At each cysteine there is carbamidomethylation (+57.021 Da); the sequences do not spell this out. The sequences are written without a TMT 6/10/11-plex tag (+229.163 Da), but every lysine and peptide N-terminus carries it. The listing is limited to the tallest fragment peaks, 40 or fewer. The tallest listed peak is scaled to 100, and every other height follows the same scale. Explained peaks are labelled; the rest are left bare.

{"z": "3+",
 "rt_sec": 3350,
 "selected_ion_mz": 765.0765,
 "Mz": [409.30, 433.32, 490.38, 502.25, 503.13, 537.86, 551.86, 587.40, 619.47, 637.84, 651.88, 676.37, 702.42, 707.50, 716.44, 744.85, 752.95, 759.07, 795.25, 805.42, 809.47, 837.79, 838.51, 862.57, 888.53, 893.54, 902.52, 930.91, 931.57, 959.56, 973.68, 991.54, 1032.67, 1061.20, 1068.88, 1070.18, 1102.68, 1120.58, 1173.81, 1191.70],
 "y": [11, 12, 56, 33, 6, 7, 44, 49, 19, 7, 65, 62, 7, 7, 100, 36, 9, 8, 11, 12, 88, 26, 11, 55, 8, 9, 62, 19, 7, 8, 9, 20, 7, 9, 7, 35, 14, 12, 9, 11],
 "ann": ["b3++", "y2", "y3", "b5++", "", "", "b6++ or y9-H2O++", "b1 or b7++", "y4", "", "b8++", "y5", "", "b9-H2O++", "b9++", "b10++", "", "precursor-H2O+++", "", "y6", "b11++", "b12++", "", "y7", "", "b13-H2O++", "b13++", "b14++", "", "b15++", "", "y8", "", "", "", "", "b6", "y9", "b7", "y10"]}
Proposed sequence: KTEGEVAEEGEGEGGK
Estimated confidence: 99%
Modifications: only the fixed ones; Elemental formula: C88[13C]12H164N21[15N]3O36; Calculated monoisotopic mass: 2292.2054 Da; Mass error: +1.0 ppm; Explained intensity: 86%; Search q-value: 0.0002; Protein: Nucleolar protein 10 (PAPYR_9278, A0ABQ8UDI8); Residues: 486-501; Species: Paratrimastix pyriformis

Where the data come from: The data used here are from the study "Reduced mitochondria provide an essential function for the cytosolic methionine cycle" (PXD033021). Species sampled: Paratrimastix pyriformis. The sample: material: cells; tmt channels: differential centrifugation subcellular fractions (LOPIT). The proteins had been digested by trypsin. For these measurements the instrument was Orbitrap Fusion and fragmentation was done by CID. MS2 resolution: low (0.5 m/z tolerance).